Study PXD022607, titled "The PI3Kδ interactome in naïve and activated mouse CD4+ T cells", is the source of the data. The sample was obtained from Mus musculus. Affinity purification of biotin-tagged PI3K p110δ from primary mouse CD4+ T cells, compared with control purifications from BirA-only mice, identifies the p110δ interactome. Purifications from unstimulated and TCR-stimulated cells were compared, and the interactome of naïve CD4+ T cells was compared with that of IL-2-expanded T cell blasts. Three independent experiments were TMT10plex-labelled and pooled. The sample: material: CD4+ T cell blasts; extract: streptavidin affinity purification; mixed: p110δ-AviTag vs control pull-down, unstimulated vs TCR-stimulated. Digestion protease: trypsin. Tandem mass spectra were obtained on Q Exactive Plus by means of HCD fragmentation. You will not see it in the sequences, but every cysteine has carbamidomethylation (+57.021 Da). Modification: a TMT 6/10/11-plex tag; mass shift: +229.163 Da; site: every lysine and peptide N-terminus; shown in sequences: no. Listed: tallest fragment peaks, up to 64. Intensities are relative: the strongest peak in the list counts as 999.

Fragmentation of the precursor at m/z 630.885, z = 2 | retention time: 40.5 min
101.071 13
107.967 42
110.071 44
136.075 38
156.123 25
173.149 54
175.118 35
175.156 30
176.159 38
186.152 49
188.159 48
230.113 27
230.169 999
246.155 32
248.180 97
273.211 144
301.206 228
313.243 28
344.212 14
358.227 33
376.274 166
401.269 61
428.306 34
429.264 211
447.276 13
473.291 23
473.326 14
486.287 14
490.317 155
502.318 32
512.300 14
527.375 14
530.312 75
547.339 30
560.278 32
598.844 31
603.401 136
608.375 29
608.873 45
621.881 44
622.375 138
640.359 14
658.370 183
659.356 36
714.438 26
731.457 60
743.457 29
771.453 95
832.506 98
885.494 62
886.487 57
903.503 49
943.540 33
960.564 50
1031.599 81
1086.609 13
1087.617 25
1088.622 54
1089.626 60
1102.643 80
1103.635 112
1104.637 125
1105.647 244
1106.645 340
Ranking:
* AQTQLNK - 0.99
Modified residues: only the fixed ones; Elemental formula: C49[13C]8H99N13[15N]2O16; Theoretical neutral mass: 1259.7603 Da; Intensity explained: 59%; Bond coverage: 6 of 6; Protein: DNA topoisomerase 2-beta (Top2b, Q64511)
Identified fragments: 230.169 -> whole tag, 301.206 -> b1, 429.264 -> b2, 658.370 -> b4, 376.274 -> y1, 490.317 -> y2, 273.211 -> a1, 622.375 -> precursor-NH3^2, 603.401 -> y3, 832.506 -> y5, 771.453 -> b5, 530.312 -> b3, 885.494 -> b6, 401.269 -> a2, 731.457 -> y4, 960.564 -> y6, 621.881 -> precursor-H2O^2, 943.540 -> y6-NH3, 502.318 -> a3, 743.457 -> a5, 714.438 -> y4-NH3, 473.291 -> y2-NH3, 512.300 -> b3-H2O, 640.359 -> b4-H2O, 101.071 -> Imm-Q